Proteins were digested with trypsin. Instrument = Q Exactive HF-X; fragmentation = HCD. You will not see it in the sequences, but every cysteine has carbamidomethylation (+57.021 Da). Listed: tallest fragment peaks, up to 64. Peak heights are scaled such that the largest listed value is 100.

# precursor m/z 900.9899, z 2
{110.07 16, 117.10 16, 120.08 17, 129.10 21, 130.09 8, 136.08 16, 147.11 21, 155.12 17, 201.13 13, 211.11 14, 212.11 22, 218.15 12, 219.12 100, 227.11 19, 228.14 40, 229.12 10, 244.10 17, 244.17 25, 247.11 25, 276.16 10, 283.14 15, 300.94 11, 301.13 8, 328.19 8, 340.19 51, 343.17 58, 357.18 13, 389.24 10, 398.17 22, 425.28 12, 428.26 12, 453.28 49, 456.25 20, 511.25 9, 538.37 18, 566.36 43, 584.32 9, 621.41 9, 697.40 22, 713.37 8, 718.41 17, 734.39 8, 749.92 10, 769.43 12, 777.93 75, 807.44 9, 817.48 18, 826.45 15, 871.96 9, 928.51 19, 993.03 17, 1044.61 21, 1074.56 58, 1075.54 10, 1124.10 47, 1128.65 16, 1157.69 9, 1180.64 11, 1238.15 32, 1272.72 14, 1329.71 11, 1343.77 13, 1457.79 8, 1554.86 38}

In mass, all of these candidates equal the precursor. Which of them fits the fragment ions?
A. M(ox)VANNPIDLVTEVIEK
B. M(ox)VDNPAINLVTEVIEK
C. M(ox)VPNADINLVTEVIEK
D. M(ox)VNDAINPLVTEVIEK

The answer is M(ox)VPNADINLVTEVIEK, option C. For the b and y ions, the match counts are 8 for A, 10 for B, 13 for C and 8 for D.

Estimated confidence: 99%
Ion assignments: 129.10: y1-H2O, 130.09: y1-NH3, 147.11: y1, 219.12: a2, 247.11: b2, 276.16: y2, 283.14: int. PNA, 343.17: int. DIN, 389.24: y3, 398.17: int. PNAD, 428.26: int. NLVT, 456.25: int. DINL, 511.25: int. PNADI, 718.41: y6, 769.43: y14-NH3 2+, 777.93: y14 2+, 817.48: y7, 1044.61: y9, 1157.69: y10, 1272.72: y11, 1343.77: y12, 1457.79: y13, 1554.86: y14